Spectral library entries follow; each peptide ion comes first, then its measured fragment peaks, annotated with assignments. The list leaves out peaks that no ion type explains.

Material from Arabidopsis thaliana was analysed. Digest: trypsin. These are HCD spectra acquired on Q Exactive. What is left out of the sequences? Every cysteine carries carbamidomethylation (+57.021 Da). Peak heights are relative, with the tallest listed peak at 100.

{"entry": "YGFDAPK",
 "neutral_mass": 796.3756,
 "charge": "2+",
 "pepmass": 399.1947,
 "ions": {"120.081": [14, "F immonium"], "129.102": [8, "y1-18"], "130.086": [4, "y1-17"], "136.076": [100, "Y immonium"], "141.102": [1, "int. AP-28"], "147.113": [8, "y1"], "169.097": [2, "int. AP"], "177.102": [4, "int. GF-28"], "193.097": [6, "a2"], "205.097": [4, "int. GF"], "221.092": [4, "b2"], "226.155": [9, "y2-18"], "244.165": [47, "y2"], "263.104": [2, "int. FD"], "315.203": [13, "y3"], "320.124": [12, "int. GFD"], "412.221": [1, "y4-18"], "430.229": [5, "y4"], "577.297": [6, "y5"], "634.319": [25, "y6"]}}
Posterior probability: 0.99

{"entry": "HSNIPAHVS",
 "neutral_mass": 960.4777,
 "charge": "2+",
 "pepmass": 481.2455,
 "ions": {"187.107": [7, "y2-18"], "197.103": [6, "a2"], "202.082": [7, "int. SN"], "205.118": [6, "y2"], "207.088": [2, "b2-18"], "209.140": [8, "int. HV-28"], "225.098": [27, "b2"], "228.135": [2, "int. NI"], "237.134": [14, "int. HV"], "275.144": [3, "b5^2+"], "306.156": [17, "int. PAH"], "315.166": [5, "int. SNI"], "321.130": [6, "b3-18"], "339.143": [13, "b3"], "342.176": [16, "y3"], "370.184": [14, "b7-18^2+"], "379.190": [43, "b7^2+"], "405.225": [13, "int. PAHV"], "424.232": [12, "a4"], "434.213": [10, "b4-18"], "452.225": [46, "b4"], "510.267": [22, "y5"], "549.284": [4, "b5"], "592.323": [14, "a6"], "602.303": [34, "b6-18"], "620.314": [100, "b6"], "719.385": [5, "y7-18"], "729.381": [5, "a7"], "757.371": [9, "b7"], "824.434": [2, "y8"]}}
Posterior probability: 0.99

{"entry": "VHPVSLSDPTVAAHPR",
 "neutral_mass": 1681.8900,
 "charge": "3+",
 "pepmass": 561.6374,
 "ions": {"169.134": [40, "int. PV-28"], "171.113": [9, "int. VA"], "173.129": [9, "int. SL-28"], "175.119": [9, "y1"], "181.097": [7, "int. PT-18"], "197.128": [21, "int. PV"], "199.108": [7, "int. PT"], "201.123": [8, "int. SL"], "203.066": [2, "int. SD"], "209.140": [30, "a2"], "235.119": [4, "int. HP"], "237.134": [100, "b2"], "240.638": [2, "y4^2+"], "255.145": [5, "y2-17"], "266.150": [12, "int. PVS-18"], "272.172": [26, "y2"], "276.156": [4, "y5^2+"], "280.140": [6, "int. AAH"], "284.161": [25, "int. PVS"], "325.689": [3, "y6^2+"], "334.189": [2, "b3"], "397.244": [6, "int. PVSL"], "403.183": [4, "int. SLSD"], "409.231": [13, "y3"], "424.739": [10, "y8^2+"], "433.258": [3, "b4"], "480.267": [23, "y4"], "484.277": [4, "int. PVSLS"], "520.289": [5, "b5"], "551.305": [52, "y5"], "577.310": [3, "int. PTVAAH"], "599.305": [20, "int. PVSLSD"], "615.363": [5, "b6-18"], "633.366": [3, "b6"], "650.373": [32, "y6"], "751.421": [15, "y7"], "830.460": [9, "y8-18"], "835.430": [13, "b8"], "848.473": [62, "y8"], "963.496": [9, "y9"], "1015.521": [7, "b10-18"], "1032.524": [2, "y10-18"], "1033.534": [4, "b10"], "1050.534": [15, "y10"], "1163.615": [4, "y11"], "1250.647": [16, "y12"]}}
Posterior probability: 0.99